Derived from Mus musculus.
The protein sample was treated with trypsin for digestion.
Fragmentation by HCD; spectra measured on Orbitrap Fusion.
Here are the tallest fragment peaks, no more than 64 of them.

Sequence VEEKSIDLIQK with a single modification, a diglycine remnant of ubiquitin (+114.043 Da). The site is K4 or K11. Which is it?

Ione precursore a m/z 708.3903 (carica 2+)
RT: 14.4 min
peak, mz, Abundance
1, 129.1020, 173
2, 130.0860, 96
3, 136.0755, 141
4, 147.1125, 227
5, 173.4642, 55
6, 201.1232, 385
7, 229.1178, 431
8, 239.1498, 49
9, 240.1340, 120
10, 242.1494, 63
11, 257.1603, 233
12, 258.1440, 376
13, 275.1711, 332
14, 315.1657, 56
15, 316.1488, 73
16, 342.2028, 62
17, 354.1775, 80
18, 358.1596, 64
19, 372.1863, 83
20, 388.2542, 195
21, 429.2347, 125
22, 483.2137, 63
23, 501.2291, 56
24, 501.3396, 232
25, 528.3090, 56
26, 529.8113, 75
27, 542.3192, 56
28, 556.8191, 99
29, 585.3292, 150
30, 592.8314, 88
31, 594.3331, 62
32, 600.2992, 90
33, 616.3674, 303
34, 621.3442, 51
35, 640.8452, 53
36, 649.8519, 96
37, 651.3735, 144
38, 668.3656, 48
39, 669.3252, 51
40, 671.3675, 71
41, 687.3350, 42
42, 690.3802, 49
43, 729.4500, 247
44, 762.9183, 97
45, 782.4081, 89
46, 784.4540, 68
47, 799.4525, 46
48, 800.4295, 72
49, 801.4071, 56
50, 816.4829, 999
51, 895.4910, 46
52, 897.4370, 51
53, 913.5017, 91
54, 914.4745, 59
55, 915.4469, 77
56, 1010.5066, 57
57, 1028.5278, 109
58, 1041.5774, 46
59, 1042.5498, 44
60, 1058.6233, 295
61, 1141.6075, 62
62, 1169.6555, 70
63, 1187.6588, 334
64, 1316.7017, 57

Modification site K4, peptide VEEK(gg)SIDLIQK. Looking at y2 at 275.1711, y5 at 616.3674 and y7 at 816.4829, the match is with K4, not with K11.

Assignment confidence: 0.99
Fragment matches: 129.1020 is y1-H2O, 130.0860 is y1-NH3, 147.1125 is y1, 201.1232 is a2, 229.1178 is b2, 242.1494 is IQ internal, 257.1603 is y2-H2O, 258.1440 is y2-NH3, 275.1711 is y2, 316.1488 is SID internal, 342.2028 is IDL internal, 354.1775 is EK(gg)-H2O internal, 358.1596 is b3, 372.1863 is EK(gg) internal, 388.2542 is y3, 429.2347 is SIDL internal, 501.2291 is EEK(gg) internal, 501.3396 is y4, 529.8113 is y8^2+, 585.3292 is y9-H2O^2+, 594.3331 is y9^2+, 600.2992 is b4, 616.3674 is y5, 649.8519 is y10-H2O^2+, 669.3252 is b5-H2O, 687.3350 is b5, 729.4500 is y6, 782.4081 is b6-H2O, 799.4525 is y7-NH3, 816.4829 is y7, 897.4370 is b7-H2O, 915.4469 is b7, 1010.5066 is b8-H2O, 1028.5278 is b8, 1041.5774 is y8-NH3, 1058.6233 is y8, 1141.6075 is b9, 1169.6555 is y9-H2O, 1187.6588 is y9, 1316.7017 is y10